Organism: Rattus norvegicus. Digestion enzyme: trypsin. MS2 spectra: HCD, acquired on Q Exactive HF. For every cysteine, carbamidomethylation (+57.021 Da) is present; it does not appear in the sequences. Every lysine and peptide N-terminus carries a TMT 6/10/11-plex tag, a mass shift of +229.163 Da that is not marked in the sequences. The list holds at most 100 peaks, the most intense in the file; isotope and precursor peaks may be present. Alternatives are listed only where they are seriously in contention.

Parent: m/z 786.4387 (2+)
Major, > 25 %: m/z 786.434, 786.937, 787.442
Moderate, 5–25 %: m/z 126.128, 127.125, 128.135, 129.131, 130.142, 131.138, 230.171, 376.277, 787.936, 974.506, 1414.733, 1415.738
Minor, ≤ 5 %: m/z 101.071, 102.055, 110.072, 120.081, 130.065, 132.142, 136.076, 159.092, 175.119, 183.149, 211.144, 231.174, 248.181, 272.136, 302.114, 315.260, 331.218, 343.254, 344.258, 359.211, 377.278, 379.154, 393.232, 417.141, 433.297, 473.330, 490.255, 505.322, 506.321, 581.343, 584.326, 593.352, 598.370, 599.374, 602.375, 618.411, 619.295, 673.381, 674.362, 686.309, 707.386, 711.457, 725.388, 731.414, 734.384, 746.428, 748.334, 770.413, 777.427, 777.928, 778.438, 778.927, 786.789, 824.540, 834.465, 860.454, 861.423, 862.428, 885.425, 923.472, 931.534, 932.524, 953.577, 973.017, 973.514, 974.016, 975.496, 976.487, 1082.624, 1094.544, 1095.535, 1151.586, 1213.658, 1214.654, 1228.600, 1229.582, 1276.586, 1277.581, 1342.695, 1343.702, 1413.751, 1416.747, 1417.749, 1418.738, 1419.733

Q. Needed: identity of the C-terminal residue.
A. Arginine, R.

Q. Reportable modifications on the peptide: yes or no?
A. Modifications to report: none.

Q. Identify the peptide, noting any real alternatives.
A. EMEELIPLVNR
Match confidence: confident

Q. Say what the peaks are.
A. immonium E (102.055), reporter (126.128), reporter (127.125), reporter (128.135), reporter (129.131), reporter (130.142), reporter (131.138), reporter 13C (132.142), y1 (175.119), intact tag (230.171), intact tag 13C (231.174), y2-17 (272.136), a1 (331.218), b1 (359.211), b2 (490.255), y5-17 (581.343), y5 (598.370), y5 13C (599.374), b3 (619.295), y6 (711.457), b4 (748.334), precursor-18^2 (777.427), precursor-17^2 (777.928), precursor^2 (786.434), precursor^2 13C (786.937), precursor^2 13C2 (787.442), y7 (824.540), b5 (861.423), b5 13C (862.428), y8 (953.577), b6 (974.506), y9 (1082.624), y10 (1213.658), y10 13C (1214.654)

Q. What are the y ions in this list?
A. y1, y5, y6, y7, y8, y9 and y10.

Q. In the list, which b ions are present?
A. b1, b2, b3, b4, b5 and b6.

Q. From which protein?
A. Dynamin-3 (Dnm3, Q08877), residues 5 to 15.

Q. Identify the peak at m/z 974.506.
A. The ion observed at m/z 974.506 is b6. It represents the first 6 residues (EMEELI), charge 1+.